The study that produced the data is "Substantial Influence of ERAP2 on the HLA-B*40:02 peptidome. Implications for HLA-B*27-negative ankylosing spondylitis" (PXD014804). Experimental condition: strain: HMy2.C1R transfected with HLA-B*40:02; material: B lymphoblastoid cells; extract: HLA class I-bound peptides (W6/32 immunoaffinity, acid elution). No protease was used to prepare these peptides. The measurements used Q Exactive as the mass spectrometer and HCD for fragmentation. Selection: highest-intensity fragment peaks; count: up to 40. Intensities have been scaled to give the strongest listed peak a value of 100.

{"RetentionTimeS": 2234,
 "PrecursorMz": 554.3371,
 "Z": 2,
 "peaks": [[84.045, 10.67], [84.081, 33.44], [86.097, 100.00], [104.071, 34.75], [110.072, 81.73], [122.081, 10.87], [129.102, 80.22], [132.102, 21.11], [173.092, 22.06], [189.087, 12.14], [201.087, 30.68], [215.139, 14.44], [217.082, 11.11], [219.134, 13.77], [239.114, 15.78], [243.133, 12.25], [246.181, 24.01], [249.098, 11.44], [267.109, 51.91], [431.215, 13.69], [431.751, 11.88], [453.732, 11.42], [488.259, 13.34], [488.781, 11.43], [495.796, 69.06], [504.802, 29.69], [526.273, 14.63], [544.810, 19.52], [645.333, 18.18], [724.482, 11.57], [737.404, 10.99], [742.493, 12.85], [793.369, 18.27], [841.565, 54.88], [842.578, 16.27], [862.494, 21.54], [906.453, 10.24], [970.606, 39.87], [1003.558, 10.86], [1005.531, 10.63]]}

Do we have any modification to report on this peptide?
No modifications to list.

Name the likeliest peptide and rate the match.
1) HEVNRILKV, 99%

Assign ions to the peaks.
86.097 is L/I immonium, 110.072 is H immonium, 495.796 is b8²⁺, 841.565 is y7, 267.109 is b2, 970.606 is y8, 84.081 is K-NH3 immonium, 246.181 is y2, 862.494 is b7, 239.114 is a2, 742.493 is y6, 431.751 is b7²⁺, 249.098 is b2-H2O, 84.045 is E-H2O immonium

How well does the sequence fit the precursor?
The mass error is +3.3 ppm, as the calculated m/z is 554.3353.